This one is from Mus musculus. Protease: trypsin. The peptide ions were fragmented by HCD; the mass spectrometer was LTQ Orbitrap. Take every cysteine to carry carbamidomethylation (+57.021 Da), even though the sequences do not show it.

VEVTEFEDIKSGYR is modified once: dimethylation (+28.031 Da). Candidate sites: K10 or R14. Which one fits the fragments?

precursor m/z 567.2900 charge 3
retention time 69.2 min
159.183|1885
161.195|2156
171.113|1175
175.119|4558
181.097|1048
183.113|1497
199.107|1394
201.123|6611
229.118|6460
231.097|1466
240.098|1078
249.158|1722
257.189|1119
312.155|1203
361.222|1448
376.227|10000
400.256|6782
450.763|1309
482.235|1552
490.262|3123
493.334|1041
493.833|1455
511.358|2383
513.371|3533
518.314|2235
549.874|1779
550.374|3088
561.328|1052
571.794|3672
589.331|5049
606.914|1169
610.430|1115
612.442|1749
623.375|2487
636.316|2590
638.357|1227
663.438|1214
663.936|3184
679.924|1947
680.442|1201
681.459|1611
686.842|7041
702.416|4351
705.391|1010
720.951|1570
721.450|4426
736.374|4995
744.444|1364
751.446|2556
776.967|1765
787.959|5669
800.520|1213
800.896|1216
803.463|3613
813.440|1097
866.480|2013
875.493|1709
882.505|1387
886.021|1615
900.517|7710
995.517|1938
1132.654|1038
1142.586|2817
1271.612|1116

The assignment to K10 agrees with y1 at 175.119 and y4 at 482.235, while the assignment to R14 does not. Result: site K10, VEVTEFEDIK[+28.0313]SGYR.

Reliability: 90%
Peak identities:
  175.119 y1
  201.123 a2
  229.118 b2
  376.227 y6(2+)
  482.235 y4
  571.794 y9(2+)
  636.316 y10(2+)
  638.357 y5
  686.842 y11(2+)
  736.374 y12(2+)
  751.446 y6
  800.896 y13(2+)
  866.480 y7
  995.517 y8
  1142.586 y9